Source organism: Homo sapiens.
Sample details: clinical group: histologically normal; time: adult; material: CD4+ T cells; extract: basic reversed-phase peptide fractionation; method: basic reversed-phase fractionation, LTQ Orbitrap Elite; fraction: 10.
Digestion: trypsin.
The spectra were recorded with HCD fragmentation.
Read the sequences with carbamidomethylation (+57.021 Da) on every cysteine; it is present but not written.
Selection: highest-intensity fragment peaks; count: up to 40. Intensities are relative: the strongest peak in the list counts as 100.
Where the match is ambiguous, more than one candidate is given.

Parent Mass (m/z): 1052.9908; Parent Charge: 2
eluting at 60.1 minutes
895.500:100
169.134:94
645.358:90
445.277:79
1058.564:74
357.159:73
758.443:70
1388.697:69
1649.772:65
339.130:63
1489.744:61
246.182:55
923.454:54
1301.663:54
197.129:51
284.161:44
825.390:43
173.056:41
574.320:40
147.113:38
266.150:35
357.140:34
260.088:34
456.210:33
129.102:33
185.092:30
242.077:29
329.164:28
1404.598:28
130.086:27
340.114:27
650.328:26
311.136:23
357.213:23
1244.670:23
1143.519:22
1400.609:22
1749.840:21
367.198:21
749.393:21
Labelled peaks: 129.102 -> y1-H2O | 130.086 -> y1-NH3 | 147.113 -> y1 | 169.134 -> int(PV-CO) | 173.056 -> b1 | 185.092 -> int(SP) | 197.129 -> int(PV) | 242.077 -> b2-H2O | 246.182 -> y2 | 260.088 -> b2 | 266.150 -> int(SPV-H2O) | 284.161 -> int(SPV) | 339.130 -> b3-H2O | 357.140 -> b3 | 357.159 -> int(PVC) | 357.213 -> y3-NH3 | 445.277 -> y4 | 456.210 -> b4 | 574.320 -> y5 | 645.358 -> y6 | 758.443 -> y7 | 825.390 -> y14^2 | 895.500 -> y8 | 923.454 -> y16^2 | 1058.564 -> y9 | 1301.663 -> y11 | 1388.697 -> y12 | 1489.744 -> y13 | 1649.772 -> y14
Possible peptides:
  [Carbamyl]-ESPVCTSGWYHLAEAQVK (confident, 99%)
Molecular formula: C92H137N25O30S
Theoretical neutral mass: 2103.9684 Da
Intensity explained: 85%
Source protein: Superkiller complex protein 3 (SKIC3, Q6PGP7)
Residues: 301-318
Species: Homo sapiens
Measured neutral mass: 2103.967 Da
Residues the ladder does not order: G8-W9, A15-Q16